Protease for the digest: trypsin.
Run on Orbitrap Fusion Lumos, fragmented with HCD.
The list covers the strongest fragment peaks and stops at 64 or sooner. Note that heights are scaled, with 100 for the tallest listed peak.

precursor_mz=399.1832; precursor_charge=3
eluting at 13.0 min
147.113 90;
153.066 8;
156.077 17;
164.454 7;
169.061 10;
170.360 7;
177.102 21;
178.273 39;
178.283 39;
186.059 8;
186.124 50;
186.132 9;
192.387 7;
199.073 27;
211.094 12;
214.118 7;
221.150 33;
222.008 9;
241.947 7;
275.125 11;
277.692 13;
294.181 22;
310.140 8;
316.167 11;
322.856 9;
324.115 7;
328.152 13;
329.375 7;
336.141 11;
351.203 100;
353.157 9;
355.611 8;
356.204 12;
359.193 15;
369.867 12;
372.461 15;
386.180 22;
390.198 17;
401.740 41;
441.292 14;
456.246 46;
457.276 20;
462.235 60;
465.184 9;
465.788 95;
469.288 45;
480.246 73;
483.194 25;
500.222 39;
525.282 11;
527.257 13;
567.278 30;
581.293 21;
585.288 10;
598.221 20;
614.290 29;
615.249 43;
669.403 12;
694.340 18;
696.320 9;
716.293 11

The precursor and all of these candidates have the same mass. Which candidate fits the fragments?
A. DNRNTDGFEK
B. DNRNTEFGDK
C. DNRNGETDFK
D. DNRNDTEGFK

Answer: D

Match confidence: 99%
Interpreted peaks:
147.113 y1
294.181 y2
351.203 y3
480.246 y4
581.293 y5
696.320 y6
386.180 b3
500.222 b4
615.249 b5
716.293 b6
462.235 y4-18
483.194 b4-17
598.221 b5-17